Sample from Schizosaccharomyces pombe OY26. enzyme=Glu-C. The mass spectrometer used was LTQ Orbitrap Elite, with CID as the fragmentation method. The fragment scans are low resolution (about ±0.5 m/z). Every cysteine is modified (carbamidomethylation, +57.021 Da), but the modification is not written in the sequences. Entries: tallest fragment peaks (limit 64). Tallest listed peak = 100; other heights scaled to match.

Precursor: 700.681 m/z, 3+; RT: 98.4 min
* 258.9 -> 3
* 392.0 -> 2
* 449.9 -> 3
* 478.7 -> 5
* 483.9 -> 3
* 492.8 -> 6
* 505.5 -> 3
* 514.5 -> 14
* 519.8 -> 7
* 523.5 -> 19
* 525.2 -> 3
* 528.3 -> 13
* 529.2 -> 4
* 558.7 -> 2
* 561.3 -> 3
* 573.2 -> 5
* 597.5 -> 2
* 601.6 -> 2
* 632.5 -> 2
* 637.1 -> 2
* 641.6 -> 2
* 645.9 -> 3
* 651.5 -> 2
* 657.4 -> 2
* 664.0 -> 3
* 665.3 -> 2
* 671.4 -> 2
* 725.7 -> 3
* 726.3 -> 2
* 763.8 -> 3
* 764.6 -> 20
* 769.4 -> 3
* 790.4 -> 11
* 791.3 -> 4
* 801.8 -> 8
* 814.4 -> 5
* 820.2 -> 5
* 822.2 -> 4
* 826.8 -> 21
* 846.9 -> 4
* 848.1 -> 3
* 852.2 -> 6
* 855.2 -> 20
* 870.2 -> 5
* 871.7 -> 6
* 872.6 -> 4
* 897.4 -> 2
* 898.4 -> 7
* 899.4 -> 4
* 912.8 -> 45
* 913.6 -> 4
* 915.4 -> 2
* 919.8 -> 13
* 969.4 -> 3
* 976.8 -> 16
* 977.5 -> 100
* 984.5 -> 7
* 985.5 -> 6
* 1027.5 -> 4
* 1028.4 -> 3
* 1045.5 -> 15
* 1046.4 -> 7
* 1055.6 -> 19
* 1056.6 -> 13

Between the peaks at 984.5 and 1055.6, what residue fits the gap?
They sit 71.1 apart, and that matches alanine (A) (residue mass 71.0).

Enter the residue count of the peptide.
It has 18 residues.

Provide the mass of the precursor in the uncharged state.
A neutral mass of 2099.021 Da follows from (m/z − 1.00728) × 3.

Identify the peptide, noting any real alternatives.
{"SGFLRFYLAPKIGEEDEE": "confident, 99%"}

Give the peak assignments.
* 392.0 = y(3)+
* 514.5 = y(9)-H2O++ or y(9)-NH3++
* 523.5 = y(9)++
* 528.3 = b(9)++
* 561.3 = b(5)+
* 790.4 = b(14)++
* 855.2 = b(15)++
* 912.8 = b(16)++
* 976.8 = b(17)++
* 984.5 = b(8)+
* 1045.5 = y(9)+
* 1046.4 = y(9)+ iso1
* 1055.6 = b(9)+
* 1056.6 = b(9)+ iso1

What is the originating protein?
Proliferating cell nuclear antigen (pcn1, Q03392), residues 243 to 260.

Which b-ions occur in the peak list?
b5, b8, b9, b14, b15, b16 and b17.

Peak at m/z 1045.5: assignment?
Ion: y(9)+. m/z: 1045.5. Corresponds to the last 9 residues (PKIGEEDEE), charge 1+.

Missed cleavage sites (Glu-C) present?
3, located after E14, E15 and E17.